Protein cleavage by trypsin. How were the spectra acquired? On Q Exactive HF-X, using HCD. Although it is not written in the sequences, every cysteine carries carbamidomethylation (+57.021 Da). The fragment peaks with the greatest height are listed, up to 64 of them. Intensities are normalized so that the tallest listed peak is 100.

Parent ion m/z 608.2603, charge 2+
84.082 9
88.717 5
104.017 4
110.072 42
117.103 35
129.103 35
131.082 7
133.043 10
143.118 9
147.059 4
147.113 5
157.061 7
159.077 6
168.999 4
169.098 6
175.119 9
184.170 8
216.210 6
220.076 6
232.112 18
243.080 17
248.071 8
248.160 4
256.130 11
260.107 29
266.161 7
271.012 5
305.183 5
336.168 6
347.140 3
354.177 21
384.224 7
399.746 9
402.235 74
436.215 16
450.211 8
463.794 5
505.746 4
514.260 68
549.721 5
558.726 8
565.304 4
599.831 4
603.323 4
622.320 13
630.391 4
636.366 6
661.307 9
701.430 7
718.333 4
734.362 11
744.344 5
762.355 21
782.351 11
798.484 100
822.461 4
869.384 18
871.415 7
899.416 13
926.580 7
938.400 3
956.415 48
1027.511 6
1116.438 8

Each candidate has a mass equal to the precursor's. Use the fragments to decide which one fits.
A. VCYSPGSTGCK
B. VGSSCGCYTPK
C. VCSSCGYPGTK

It is C, VCSSCGYPGTK. Tally of matched b and y ions: 5 for A, 3 for B and 13 for C.

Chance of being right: 0.99
Assigned peaks: 147.113 = y1 | 248.160 = y2 | 305.183 = y3 | 402.235 = y4 | 565.304 = y5 | 622.320 = y6 | 782.351 = y7 | 869.384 = y8 | 956.415 = y9 | 1116.438 = y10 | 558.726 = y10++ | 260.107 = b2 | 347.140 = b3 | 129.103 = y1-H2O | 384.224 = y4-H2O | 938.400 = y9-H2O | 549.721 = y10-H2O++ | 232.112 = a2 | 256.130 = internal PGT | 84.082 = Imm-K-NH3 | 133.043 = Imm-C(cam)
Likely also present: RGTMTNTHKPAATGIIR [z=3] - 175.119 = y1 | 630.391 = y6 | 661.307 = b6 | 701.430 = y7 | 762.355 = b7 | 798.484 = y8 | 899.416 = b8 | 926.580 = y9 | 1027.511 = b9